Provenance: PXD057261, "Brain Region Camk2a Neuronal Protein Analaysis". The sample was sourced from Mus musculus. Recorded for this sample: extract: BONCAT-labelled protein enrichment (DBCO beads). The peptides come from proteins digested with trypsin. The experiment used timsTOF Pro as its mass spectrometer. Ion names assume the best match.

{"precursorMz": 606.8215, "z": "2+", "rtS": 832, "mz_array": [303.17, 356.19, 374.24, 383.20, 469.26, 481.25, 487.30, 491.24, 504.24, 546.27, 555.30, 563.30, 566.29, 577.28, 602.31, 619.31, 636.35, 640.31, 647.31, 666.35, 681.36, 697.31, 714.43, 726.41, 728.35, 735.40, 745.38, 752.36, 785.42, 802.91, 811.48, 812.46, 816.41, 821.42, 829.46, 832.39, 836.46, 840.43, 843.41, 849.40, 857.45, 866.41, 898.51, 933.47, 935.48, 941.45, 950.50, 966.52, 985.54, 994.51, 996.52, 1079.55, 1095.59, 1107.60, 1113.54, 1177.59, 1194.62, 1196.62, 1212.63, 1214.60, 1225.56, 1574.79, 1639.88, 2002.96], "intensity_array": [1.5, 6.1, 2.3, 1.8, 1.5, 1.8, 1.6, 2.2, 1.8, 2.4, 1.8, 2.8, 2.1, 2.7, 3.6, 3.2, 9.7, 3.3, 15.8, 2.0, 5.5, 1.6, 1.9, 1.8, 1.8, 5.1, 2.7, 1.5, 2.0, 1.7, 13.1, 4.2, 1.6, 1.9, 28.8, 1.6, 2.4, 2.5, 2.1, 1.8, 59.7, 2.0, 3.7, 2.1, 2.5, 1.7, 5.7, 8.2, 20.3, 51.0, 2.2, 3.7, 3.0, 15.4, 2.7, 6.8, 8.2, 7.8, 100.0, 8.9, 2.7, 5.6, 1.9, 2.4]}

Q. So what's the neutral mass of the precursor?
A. It comes to 1211.628 Da, via (m/z − 1.00728) × 2.

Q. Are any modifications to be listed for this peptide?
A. No modifications to list.

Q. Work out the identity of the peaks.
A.
356.19,y3
383.20,b3
546.27,b4
647.31,b5
857.45,b7
994.51,b8
1107.60,b9
840.43,b7-NH3
829.46,a7
1212.63,precursor

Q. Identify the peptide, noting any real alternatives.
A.
1. RPEYTPIHLS	confident

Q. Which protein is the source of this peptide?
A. Calcipressin-1 (Rcan1, Q9JHG6), residues 242 to 251.

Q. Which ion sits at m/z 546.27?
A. That's b4 at m/z 546.27, in other words the first 4 residues (RPEY), charge 1+.

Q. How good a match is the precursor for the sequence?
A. Against the calculated m/z of 606.8222, the error is -1.2 ppm.